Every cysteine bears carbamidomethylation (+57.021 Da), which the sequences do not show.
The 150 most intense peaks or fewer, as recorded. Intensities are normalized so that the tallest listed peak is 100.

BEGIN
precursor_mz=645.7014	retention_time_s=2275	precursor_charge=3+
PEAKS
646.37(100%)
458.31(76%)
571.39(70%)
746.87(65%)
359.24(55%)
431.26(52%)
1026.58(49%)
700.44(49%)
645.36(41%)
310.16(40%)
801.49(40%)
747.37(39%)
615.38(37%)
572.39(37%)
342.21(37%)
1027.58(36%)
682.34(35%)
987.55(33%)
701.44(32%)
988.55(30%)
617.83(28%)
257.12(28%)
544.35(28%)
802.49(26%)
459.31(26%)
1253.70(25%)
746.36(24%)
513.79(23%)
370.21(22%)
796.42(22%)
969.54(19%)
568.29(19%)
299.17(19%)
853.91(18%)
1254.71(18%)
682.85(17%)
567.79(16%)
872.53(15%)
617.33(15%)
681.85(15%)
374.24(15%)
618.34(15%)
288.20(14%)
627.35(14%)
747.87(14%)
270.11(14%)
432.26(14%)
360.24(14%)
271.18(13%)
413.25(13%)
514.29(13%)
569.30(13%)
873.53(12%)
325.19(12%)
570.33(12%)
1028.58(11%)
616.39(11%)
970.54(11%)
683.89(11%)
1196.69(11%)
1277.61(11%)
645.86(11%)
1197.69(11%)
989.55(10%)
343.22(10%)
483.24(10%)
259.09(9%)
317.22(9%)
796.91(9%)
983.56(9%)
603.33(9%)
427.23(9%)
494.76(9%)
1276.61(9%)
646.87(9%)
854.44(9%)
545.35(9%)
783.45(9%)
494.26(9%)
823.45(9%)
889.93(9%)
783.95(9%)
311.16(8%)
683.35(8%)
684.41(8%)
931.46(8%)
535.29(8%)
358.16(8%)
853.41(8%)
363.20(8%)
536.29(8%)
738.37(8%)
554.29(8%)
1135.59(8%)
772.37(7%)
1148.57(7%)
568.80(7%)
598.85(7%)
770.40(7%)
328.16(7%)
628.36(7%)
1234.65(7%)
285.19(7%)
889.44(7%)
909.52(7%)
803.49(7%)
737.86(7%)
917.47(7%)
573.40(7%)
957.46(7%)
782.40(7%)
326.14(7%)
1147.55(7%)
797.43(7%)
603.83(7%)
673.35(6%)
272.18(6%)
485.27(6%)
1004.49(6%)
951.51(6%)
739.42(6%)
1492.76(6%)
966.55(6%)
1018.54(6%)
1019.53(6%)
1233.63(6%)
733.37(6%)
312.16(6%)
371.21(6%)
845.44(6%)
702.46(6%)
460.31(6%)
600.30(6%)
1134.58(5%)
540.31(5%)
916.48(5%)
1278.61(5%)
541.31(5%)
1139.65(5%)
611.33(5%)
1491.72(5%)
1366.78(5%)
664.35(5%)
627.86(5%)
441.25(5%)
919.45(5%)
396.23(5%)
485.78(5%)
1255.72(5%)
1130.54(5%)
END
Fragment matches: b4 (257.12) | int(AGGL) (299.17) | y3 (317.22) | a5 (342.21) | a5 M+1 (343.22) | b5 (370.21) | b5 M+1 (371.21) | y4 (374.24) | a6 (413.25) | y5 (431.26) | y5 M+1 (432.26) | b6 (441.25) | int(GK[Biotin]A) (483.24) | y8(2+) (485.27) | y8(2+) M+1 (485.78) | y9(2+) (513.79) | y9(2+) M+1 (514.29) | a8 (541.31) | y6 (544.35) | y6 M+1 (545.35) | b8 (569.30) | y10(2+) (570.33) | y11(2+) (598.85) | y7 (615.38) | y7 M+1 (616.39) | y12(2+) (627.35) | y12(2+) M+1 (627.86) | y12(2+) M+2 (628.36) | y13(2+) (683.89) | b10 (739.42) | y16(2+) (783.45) | y16(2+) M+1 (783.95) | b11 (796.42) | b11 M+1 (797.43) | b12 (909.52) | b13 (966.55) | y8 (969.54) | y8 M+1 (970.54) | y9 (1026.58) | y9 M+1 (1027.58) | y9 M+2 (1028.58) | y10 (1139.65) | y11 (1196.69) | y11 M+1 (1197.69) | y12 (1253.70) | y12 M+1 (1254.71) | y12 M+2 (1255.72) | y13 (1366.78)
Proposed peptide: AAGGLAGALGGIGK[Biotin]ALGGIGK
Confidence: low, 45%
Other contenders: AAGGIAGALGGIGK[Biotin]ALGGIGK, low, 45%
The I/L forms fit the peaks equally well.
Observed mass: 1934.082 Da

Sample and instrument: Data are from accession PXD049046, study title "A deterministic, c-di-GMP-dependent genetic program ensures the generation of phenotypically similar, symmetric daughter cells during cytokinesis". In terms of species, the sample is from Myxococcus xanthus. The sample: material: cells; treatment: biotin 100 µM and cephalexin 35 µg/ml; time: 4 h; medium: 1% CTT liquid medium; extract: streptavidin enrichment of biotinylated proteins, on-bead tryptic digest. Proteolytic enzyme: trypsin. Instrument used: Orbitrap Exploris 480. Fragmentation used: HCD.